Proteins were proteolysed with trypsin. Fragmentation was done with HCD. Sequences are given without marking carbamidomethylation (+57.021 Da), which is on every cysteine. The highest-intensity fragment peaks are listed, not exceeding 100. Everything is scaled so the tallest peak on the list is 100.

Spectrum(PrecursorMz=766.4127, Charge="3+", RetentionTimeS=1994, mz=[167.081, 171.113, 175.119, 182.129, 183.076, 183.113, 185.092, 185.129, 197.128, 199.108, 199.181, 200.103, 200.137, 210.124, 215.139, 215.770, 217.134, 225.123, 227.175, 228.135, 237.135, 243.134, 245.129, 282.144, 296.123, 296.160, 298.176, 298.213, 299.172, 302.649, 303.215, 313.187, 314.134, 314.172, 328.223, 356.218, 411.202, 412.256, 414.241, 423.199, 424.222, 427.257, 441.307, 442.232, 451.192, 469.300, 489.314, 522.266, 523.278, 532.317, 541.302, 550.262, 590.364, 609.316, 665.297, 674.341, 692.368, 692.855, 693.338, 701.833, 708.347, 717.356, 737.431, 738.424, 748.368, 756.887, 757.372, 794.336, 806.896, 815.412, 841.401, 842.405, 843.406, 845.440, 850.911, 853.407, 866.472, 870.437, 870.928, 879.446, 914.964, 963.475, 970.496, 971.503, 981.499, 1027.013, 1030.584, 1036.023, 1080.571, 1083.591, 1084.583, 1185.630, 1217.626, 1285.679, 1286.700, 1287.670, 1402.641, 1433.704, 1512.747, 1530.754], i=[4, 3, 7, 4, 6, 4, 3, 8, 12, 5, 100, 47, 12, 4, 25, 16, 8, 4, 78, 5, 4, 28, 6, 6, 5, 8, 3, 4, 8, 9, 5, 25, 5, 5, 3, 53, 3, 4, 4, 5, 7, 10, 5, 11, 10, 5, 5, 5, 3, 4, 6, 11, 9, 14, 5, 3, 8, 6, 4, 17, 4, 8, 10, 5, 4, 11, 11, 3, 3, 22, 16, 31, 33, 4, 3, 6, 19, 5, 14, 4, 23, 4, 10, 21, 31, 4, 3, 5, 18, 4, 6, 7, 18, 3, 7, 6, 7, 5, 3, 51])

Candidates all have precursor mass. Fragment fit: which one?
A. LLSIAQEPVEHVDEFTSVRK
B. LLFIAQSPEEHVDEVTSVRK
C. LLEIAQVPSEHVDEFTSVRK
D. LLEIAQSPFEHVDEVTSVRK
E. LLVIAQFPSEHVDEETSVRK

Choice C, LLEIAQVPSEHVDEFTSVRK. Tally of matched b and y ions: 11 for A, 6 for B, 20 for C, 11 for D and 8 for E.

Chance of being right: 0.99
Peak labels:
int PS-H2O	167.081
int PS	185.092
int IA	185.129
int VP	197.128
a2	199.181
int AQ	200.103
int QV-CO	200.137
int LE-CO	215.139
int LE-H2O	225.123
b2	227.175
int QV	228.135
int HV	237.135
int LE	243.134
int PSE-H2O	296.123
int EIA-H2O	296.160
int AQV	299.172
y2	303.215
int IAQ	313.187
int PSE	314.134
int EIA	314.172
a3	328.223
b3	356.218
int IAQV	412.256
int LEIA	427.257
a4	441.307
int EIAQ	442.232
int PSEH	451.192
b4	469.300
y4	489.314
int PSEHV	550.262
y5	590.364
y10²⁺	609.316
y12-H2O²⁺	708.347
y12²⁺	717.356
y6	737.431
y13-NH3²⁺	757.372
y14-NH3²⁺	806.896
y14²⁺	815.412
y7	866.472
y15-H2O²⁺	870.437
y15-NH3²⁺	870.928
y15²⁺	879.446
y16²⁺	914.964
y17²⁺	971.503
y8	981.499
y18-H2O²⁺	1027.013
y18²⁺	1036.023
y9	1080.571
y10	1217.626
y12	1433.704
y13-H2O	1512.747
y13	1530.754